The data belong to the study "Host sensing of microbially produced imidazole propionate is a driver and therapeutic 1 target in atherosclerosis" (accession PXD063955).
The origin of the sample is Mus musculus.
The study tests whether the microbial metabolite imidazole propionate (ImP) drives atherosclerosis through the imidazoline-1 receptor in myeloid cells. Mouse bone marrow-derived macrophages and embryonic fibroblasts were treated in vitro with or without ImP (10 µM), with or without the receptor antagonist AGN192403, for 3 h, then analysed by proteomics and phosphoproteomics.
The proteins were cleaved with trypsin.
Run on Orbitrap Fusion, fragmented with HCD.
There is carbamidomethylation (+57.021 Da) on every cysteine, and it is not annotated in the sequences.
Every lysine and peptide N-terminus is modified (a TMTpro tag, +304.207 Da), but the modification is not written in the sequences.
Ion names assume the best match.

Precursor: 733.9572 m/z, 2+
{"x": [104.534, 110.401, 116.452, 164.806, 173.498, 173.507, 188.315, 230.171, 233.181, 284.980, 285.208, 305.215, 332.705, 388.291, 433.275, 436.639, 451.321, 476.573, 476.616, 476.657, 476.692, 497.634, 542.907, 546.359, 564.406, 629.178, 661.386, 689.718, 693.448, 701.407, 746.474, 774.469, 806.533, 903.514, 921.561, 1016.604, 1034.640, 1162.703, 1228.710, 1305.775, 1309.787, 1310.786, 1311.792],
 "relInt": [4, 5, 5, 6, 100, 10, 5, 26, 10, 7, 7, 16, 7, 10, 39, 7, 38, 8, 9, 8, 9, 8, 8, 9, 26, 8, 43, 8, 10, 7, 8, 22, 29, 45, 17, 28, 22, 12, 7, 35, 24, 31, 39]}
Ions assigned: 451.32 y1, 564.41 y2, 693.45 y3, 806.53 y4, 921.56 y5, 1034.64 y6, 433.28 b1, 546.36 b2, 661.39 b3, 774.47 b4, 903.51 b5, 1016.60 b6, 746.47 a4, 305.22 tag ion
Interpretation: QLDIELK (prob. 65%); QLDLELK (prob. 35%)